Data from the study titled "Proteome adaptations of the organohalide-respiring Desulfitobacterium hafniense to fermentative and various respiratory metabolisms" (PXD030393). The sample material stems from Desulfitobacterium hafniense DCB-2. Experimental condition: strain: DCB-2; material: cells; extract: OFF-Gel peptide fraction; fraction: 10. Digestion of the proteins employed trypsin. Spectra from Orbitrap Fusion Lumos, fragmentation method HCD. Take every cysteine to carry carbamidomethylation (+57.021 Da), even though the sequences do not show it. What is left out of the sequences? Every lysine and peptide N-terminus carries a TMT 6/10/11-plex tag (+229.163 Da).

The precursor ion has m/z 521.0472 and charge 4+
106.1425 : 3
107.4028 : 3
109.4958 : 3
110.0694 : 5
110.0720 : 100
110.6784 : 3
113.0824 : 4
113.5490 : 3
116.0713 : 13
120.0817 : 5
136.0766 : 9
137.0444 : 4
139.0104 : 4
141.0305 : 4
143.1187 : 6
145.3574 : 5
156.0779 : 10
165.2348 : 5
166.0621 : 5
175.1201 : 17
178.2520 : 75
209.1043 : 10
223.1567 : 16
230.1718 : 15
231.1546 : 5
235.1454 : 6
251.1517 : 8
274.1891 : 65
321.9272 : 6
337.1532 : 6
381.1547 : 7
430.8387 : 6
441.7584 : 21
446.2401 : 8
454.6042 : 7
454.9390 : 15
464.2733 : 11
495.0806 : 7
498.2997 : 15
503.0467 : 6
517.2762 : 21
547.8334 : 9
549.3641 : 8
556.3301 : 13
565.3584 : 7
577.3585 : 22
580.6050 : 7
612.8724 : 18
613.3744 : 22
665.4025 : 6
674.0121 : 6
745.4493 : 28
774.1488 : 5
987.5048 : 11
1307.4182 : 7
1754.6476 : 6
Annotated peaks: {"y1 +R": 175.1201, "y2 +V": 274.1891, "y4 +GD": 446.2401, "y5 +A": 517.2762, "y9": 987.5048, "b2 +FS": 464.2733, "b3 +I": 577.3585, "b5 +PA": 745.4493, "b6^2 +H": 441.7584, "b7^2 +L": 498.2997, "b8^2 +V": 547.8334, "a3": 549.3641, "internal AH": 209.1043, "internal HL-28": 223.1567, "internal HL": 251.1517, "internal HAGD": 381.1547, "imm(H)": 110.0720, "imm(F)": 120.0817, "imm(Y)": 136.0766, "intact tag": 230.1718}
Best hit: FSIPAHLVYVAHAGDVR, 0.99
Modifications: only the fixed ones | Chemical formula: C94[13C]4H150N25[15N]O24 | Monoisotopic mass: 2080.1421 Da | Precursor mass error: +8.4 ppm | Explained intensity: 56% | Bond coverage: 10 of 16 | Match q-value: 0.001 | Protein: 5-methylthioadenosine/S-adenosylhomocysteine deaminase (mtaD, B8FRL9) | Protein positions: 377-393 | Species: Desulfitobacterium hafniense | Measured neutral mass: 2080.160 Da